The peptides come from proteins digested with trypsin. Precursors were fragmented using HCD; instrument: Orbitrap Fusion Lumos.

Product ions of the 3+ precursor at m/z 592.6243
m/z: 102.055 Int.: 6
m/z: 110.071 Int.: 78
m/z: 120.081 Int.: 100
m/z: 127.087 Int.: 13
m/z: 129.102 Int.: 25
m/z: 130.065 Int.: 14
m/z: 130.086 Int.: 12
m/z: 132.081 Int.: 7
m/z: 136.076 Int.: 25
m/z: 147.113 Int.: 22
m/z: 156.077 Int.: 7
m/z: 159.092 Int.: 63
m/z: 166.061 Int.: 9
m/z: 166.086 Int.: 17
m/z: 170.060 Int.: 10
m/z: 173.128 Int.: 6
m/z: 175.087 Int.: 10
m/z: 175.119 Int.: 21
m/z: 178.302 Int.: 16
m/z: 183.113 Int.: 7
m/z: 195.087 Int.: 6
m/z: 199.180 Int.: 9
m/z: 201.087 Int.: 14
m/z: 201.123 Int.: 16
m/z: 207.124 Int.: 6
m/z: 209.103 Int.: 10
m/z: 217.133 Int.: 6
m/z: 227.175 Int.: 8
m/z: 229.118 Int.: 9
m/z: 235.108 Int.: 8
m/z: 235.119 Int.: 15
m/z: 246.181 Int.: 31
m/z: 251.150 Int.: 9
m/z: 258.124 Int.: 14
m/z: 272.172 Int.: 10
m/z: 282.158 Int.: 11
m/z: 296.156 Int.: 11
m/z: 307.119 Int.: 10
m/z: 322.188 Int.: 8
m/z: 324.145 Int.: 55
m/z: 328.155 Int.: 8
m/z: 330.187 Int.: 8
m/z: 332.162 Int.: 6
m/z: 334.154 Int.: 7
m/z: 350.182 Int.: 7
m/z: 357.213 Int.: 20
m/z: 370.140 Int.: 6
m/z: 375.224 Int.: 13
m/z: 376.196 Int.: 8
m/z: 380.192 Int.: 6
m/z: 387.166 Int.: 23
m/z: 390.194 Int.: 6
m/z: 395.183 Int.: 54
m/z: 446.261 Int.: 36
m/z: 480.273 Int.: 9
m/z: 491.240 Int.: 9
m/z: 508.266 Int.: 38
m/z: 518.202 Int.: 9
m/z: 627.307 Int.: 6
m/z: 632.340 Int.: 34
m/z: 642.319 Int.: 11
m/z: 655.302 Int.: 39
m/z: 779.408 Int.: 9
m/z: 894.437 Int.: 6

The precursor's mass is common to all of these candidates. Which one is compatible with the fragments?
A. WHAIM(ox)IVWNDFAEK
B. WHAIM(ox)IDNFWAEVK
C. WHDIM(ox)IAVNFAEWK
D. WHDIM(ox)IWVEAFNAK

Answer: B

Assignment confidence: 99%
Fragment assignments: 147.113: y1; 246.181: y2; 375.224: y3; 446.261: y4; 632.340: y5; 779.408: y6; 324.145: b2; 395.183: b3; 508.266: b4; 655.302: b5; 328.155: b5^2; 129.102: y1-18; 130.086: y1-17; 357.213: y3-18; 480.273: a4; 627.307: a5; 201.087: internal AE; 201.123: internal ID-28; 209.103: internal HA; 229.118: internal ID; 258.124: internal WA; 322.188: internal HAI; 332.162: internal AIM(ox); 334.154: internal FW; 387.166: internal WAE; 102.055: imm. E; 110.071: imm. H; 120.081: imm. F; 159.092: imm. W